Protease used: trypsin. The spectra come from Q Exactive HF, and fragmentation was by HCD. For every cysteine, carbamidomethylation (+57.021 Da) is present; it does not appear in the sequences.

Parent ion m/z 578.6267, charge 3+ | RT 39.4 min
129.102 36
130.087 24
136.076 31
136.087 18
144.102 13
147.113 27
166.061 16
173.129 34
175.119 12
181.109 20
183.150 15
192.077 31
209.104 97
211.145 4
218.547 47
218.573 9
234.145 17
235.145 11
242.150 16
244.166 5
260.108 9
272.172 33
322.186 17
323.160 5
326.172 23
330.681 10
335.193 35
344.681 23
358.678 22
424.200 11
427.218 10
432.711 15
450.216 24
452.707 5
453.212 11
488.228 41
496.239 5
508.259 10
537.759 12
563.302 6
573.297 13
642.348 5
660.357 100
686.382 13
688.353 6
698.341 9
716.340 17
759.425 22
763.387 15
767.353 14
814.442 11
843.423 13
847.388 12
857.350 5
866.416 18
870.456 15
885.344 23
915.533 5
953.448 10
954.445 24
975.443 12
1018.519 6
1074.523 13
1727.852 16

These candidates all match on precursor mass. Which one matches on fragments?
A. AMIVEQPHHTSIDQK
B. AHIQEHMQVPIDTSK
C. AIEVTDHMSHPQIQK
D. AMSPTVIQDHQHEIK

Choice B (AHIQEHMQVPIDTSK). Number of matched b and y ions: 1 for A, 20 for B, 1 for C and 1 for D.

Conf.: 0.99
Fragment assignments: 660.357 [y_6], 209.104 [b_2], 488.228 [b_8++], 129.102 [y_1-H2O], 335.193 [y_3], 147.113 [y_1], 450.216 [y_4], 130.087 [y_1-NH3], 326.172 [internal-PID], 358.678 [b_6++], 759.425 [y_7], 181.109 [a_2], 322.186 [b_3], 234.145 [y_2], 716.340 [b_6], 242.150 [internal-IQ], 183.150 [internal-PI-CO], 763.387 [y_13++], 870.456 [y_8-NH3], 1074.523 [b_9], 847.388 [b_7], 537.759 [b_9++], 975.443 [b_8], 424.200 [b_7++], 427.218 [internal-PIDT], 330.681 [y_6++], 698.341 [b_6-H2O], 260.108 [internal-MQ], 563.302 [y_5], 688.353 [a_6], 1018.519 [y_9], 642.348 [y_6-H2O], 211.145 [internal-PI]